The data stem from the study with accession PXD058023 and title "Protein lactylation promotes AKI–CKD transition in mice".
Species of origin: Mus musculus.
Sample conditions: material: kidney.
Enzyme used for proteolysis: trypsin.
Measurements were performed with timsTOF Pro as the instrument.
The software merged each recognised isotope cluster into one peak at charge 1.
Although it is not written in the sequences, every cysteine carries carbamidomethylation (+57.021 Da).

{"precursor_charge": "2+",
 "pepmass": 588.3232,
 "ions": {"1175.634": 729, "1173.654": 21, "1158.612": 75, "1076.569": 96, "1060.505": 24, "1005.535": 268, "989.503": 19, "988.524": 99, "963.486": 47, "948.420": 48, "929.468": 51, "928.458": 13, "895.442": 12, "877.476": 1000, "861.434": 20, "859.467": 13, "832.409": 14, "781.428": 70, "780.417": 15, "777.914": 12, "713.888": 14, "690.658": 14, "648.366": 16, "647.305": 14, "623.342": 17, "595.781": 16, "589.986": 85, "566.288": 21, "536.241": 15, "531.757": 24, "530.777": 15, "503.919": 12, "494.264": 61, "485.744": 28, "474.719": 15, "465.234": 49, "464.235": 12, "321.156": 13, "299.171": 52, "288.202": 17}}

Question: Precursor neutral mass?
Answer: With 1.00728 as the proton mass, (m/z − 1.00728) × 2 = 1174.632 Da.

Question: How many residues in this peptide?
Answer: It contains 9 residues.

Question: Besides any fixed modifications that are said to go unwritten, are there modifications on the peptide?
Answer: Yes. The peptide carries the following: hydroxyisobutyrylation on K5.

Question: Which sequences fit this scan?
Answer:
* VAQPK(hib)EVYR (probable, 90%)

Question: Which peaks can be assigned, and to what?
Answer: {"566.288": "y4", "780.417": "y5", "877.476": "y6", "1005.535": "y7", "1076.569": "y8", "299.171": "b3", "321.156": "y2-NH3", "859.467": "y6-H2O", "494.264": "y7-H2O 2+", "1175.634": "p"}

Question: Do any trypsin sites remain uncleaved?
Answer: It has none.

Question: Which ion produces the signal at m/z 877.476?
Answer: The annotation at m/z 877.476 is y6, which stands for the last 6 residues (PKEVYR), charge 1+.

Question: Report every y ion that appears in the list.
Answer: y4, y5, y6, y7 and y8.